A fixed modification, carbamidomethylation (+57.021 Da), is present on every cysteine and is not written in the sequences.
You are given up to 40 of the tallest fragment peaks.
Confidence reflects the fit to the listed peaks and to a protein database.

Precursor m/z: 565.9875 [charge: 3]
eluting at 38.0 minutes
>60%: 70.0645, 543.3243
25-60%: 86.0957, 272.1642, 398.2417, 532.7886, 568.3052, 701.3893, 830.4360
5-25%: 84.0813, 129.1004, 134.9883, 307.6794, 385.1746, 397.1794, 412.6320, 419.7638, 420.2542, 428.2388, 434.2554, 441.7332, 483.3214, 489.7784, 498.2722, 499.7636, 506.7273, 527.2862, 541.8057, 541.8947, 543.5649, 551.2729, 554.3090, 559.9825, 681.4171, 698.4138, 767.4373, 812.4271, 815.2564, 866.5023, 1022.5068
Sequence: KIIGATNPAESAPGTIR
Confidence in the match: 0.90
Modifications: none
Monoisotopic mass: 1694.9315 Da
Error: +5.4 ppm
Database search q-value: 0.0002
Source protein: Nucleoside diphosphate kinase (L484_001634, W9SL33)
Position in protein: 86-102
Order not fixed by the main ion series: K1-A5, T6-N7, P13-R17
Peak annotations: 70.0645 -> P immonium, 84.0813 -> K-NH3 immonium, 86.0957 -> L/I immonium, 272.1642 -> y5(2+), 307.6794 -> y6(2+), 398.2417 -> b8(2+), 483.3214 -> b5, 498.2722 -> b10(2+), 499.7636 -> y10(2+), 532.7886 -> b11-H2O(2+), 541.8057 -> b11(2+), 543.3243 -> y5, 559.9825 -> parent-H2O(3+), 568.3052 -> b12-H2O(2+), 698.4138 -> b7, 701.3893 -> y7, 812.4271 -> y8-H2O, 830.4360 -> y8, 866.5023 -> b9

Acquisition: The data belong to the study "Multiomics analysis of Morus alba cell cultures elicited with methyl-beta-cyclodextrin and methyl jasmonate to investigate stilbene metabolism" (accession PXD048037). The sample analysed here came from Morus alba. Digestion: trypsin. Spectra were acquired by CID fragmentation; the instrument was 6550 iFunnel Q-TOF LC/MS.